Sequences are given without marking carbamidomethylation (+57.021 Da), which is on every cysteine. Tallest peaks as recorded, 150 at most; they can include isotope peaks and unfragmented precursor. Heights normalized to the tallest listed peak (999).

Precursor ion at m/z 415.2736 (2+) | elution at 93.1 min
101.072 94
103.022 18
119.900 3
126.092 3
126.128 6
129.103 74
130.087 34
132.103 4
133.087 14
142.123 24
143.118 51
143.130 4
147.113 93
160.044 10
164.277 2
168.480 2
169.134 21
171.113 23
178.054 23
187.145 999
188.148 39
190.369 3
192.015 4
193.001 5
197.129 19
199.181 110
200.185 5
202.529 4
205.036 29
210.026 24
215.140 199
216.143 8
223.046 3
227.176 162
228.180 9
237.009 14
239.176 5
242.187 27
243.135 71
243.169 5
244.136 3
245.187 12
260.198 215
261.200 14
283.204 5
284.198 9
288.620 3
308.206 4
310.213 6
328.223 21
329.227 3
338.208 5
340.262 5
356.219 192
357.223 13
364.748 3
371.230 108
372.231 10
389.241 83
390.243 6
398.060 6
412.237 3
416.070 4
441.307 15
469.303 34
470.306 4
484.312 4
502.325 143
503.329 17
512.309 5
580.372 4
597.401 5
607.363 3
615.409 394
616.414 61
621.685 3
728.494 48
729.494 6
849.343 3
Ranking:
1. ITLLELK - 95%
Modified residues: none; Monoisotopic mass: 828.5321 Da; Precursor mass error: +0.7 ppm; Matched intensity: 86%; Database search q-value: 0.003; Source protein: THAP domain-containing protein 5 (THAP5, Q7Z6K1); Observed mass: 828.533 Da
What each peak is:
| m/z | ion |
|---|---|
| 129.103 | y1-H2O+ |
| 130.087 | y1-NH3+ |
| 147.113 | y1+ |
| 187.145 | a2+ |
| 188.148 | a2+ isotope |
| 197.129 | b2-H2O+ |
| 199.181 | int. LL-CO |
| 200.185 | int. LL-CO isotope |
| 215.140 | b2+ |
| 216.143 | b2+ isotope |
| 227.176 | int. LL |
| 228.180 | int. LL isotope |
| 242.187 | y2-H2O+ |
| 243.135 | int. LE |
| 243.169 | y2-NH3+ |
| 244.136 | int. LE isotope |
| 260.198 | y2+ |
| 261.200 | y2+ isotope |
| 308.206 | y5++ |
| 310.213 | b3-H2O+ |
| 328.223 | b3+ |
| 329.227 | b3+ isotope |
| 338.208 | int. LLE-H2O |
| 356.219 | int. LLE |
| 357.223 | int. LLE isotope |
| 371.230 | y3-H2O+ |
| 372.231 | y3-H2O+ isotope |
| 389.241 | y3+ |
| 390.243 | y3+ isotope |
| 441.307 | b4+ |
| 469.303 | int. LLEL |
| 470.306 | int. LLEL isotope |
| 484.312 | y4-H2O+ |
| 502.325 | y4+ |
| 503.329 | y4+ isotope |
| 597.401 | y5-H2O+ |
| 615.409 | y5+ |
| 616.414 | y5+ isotope |

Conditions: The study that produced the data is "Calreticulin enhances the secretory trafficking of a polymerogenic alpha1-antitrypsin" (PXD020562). The sample under study is from Homo sapiens. Enzyme used for proteolysis: trypsin. Fragmentation technique: HCD.